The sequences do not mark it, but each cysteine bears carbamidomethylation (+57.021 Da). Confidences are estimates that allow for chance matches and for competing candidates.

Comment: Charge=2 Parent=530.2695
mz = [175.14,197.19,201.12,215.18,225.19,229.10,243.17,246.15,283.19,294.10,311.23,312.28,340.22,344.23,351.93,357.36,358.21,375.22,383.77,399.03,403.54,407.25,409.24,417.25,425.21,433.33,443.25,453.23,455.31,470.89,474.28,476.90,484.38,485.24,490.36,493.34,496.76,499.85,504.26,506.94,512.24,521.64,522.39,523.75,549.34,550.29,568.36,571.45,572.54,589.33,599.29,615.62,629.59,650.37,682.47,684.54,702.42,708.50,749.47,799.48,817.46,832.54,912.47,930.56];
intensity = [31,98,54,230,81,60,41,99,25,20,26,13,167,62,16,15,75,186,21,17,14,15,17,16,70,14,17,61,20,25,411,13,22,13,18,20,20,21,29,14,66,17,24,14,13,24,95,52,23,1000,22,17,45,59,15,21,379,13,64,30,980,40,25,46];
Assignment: ELDLDVEAR
Confidence in the match: 0.99
Other possibilities: none close
Monoisotopic mass: 1058.5244 Da
Precursor mass error: +0.0 ppm
Cleavages seen: 8 of 8
Precursor neutral mass: 1058.524 Da
Stretches of unproven order: none
Explained peaks: y5 (589.33), y7 (817.46), y4 (474.28), y6 (702.42), a2 (215.18), y3 (375.22), b3-H2O (340.22), y2 (246.15), b5-H2O (568.36), b2-H2O (225.19), b4-H2O (453.23), y8 (930.56), b2 (243.17), y1 (175.14), y7-H2O (799.48), y8-H2O (912.47)

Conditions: Recorded for this sample: run type: fraction series; organism: Candidatus Nanohaloarchaeum antarcticus with Halorubrum lacusprofundi (enrichment co-culture); material: cells (whole cell protein extract); extract: SDS-PAGE gel slice, in-gel trypsin digest; fraction: gel slice 175-315 kDa. Proteolytic enzyme: trypsin. Measurements were performed with Orbitrap Fusion Lumos as the instrument. Expect fragment mass errors of up to 0.5 m/z.